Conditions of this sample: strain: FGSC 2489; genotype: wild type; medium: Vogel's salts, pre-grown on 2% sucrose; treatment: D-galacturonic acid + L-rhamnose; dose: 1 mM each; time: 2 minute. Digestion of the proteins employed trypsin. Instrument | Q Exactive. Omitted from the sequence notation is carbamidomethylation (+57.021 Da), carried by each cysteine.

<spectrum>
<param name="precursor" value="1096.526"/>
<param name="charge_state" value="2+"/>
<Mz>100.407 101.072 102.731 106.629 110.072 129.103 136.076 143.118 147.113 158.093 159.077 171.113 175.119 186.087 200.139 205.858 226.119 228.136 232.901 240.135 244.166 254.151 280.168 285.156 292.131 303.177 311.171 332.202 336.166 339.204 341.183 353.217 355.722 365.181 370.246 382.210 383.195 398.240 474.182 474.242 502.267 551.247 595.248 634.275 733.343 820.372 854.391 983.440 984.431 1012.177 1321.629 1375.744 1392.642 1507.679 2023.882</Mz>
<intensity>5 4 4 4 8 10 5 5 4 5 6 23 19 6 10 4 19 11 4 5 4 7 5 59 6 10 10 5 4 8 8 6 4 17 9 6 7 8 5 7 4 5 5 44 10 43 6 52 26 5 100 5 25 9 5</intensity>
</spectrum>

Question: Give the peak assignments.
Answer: 175.119 [y_1]; 303.177 [y_3]; 474.242 [y_5]; 634.275 [y_6]; 733.343 [y_7]; 820.372 [y_8]; 983.440 [y_9]; 1321.629 [y_12]; 1507.679 [y_14]; 171.113 [b_2]; 285.156 [b_3]; 398.240 [b_4]; 158.093 [y_1-NH3]; 854.391 [b_9-NH3]; 143.118 [a_2]; 370.246 [a_4]; 159.077 [internal TG]; 186.087 [internal AN]; 200.139 [internal NL-CO]; 226.119 [internal PQ]; 228.136 [internal NL]; 339.204 [internal PQI]; 502.267 [internal PQIY]; 101.072 [imm Q]; 136.076 [imm Y]

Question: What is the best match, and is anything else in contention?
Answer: VANLTGEDAPQIYSVCGNGAR (confidence 0.99)

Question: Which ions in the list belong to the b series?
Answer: b2, b3 and b4.

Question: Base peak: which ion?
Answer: m/z 1321.629 is labelled y_12, which refers to the last 12 residues (PQIYSVCGNGAR), charge 1+.

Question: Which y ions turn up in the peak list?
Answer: y1, y3, y5, y6, y7, y8, y9, y12 and y14.

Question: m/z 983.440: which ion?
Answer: The peak at m/z 983.440 is y_9: the last 9 residues (YSVCGNGAR), charge 1+.